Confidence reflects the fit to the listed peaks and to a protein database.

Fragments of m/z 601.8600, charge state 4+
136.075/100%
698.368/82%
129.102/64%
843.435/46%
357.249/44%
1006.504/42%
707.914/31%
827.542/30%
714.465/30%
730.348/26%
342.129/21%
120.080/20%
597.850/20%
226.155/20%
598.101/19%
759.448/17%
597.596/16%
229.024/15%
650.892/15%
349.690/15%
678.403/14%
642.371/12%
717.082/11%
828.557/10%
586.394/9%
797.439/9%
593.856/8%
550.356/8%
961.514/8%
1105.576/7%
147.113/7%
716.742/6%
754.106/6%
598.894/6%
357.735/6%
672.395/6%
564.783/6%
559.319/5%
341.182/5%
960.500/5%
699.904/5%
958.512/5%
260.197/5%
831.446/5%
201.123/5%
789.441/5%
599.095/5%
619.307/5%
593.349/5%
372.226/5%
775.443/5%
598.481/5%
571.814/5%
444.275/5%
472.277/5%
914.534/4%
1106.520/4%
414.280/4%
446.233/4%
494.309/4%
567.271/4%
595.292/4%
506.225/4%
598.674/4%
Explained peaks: 147.11 -> y1 +K, 260.20 -> y2 +I, 586.39 -> y5 +IRG, 714.47 -> y6 +Q, 357.74 -> y6++, 827.54 -> y7 +L, 414.28 -> y7++, 759.45 -> y13++, 593.35 -> y15+++ +FI, 678.40 -> y17+++ +VR, 716.74 -> y18+++ +D, 129.10 -> b2++ +KK, 372.23 -> b3 +D, 444.28 -> b7++, 550.36 -> b9++ +VL, 650.89 -> b11++ +SN, 707.91 -> b12++ +N, 472.28 -> b12+++, 789.44 -> b13++ +Y, 642.37 -> b11-NH3++, 597.60 -> precursor-NH3++++, 201.12 -> int. LS, 120.08 -> Imm-F, 136.08 -> Imm-Y, 597.85 -> precursor-NH3++++ isotope, 598.10 -> precursor-NH3++++ 2nd isotope, 717.08 -> y18+++ isotope
ID: KKDVRFIVLSNNYLQIRGIK
Confidence: 99%
Mods: none; Elemental formula: C110H186N32O28; Cleavages seen: 12 of 19; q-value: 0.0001; Species: Homo sapiens; Residues whose order the peaks leave open: V4-R5, F6-I7, V8-L9, S10-N11, I16-G18
Probable co-eluting peptide: KVLC(+57.02)GGDIYVPEDPKL/3 at m/z 601.65, with 357.25 -> y3, 698.37 -> y6, 797.44 -> y7, 843.44 -> b8, 960.50 -> y8, 1006.50 -> b9, 1105.58 -> b10

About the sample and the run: In terms of species, the sample is from Homo sapiens. Recorded for this sample: material: frontal cortex; clinical group: Alzheimer's disease. enzyme=Lys-N. The instrument in this experiment was Orbitrap Eclipse; ions were fragmented by HCD.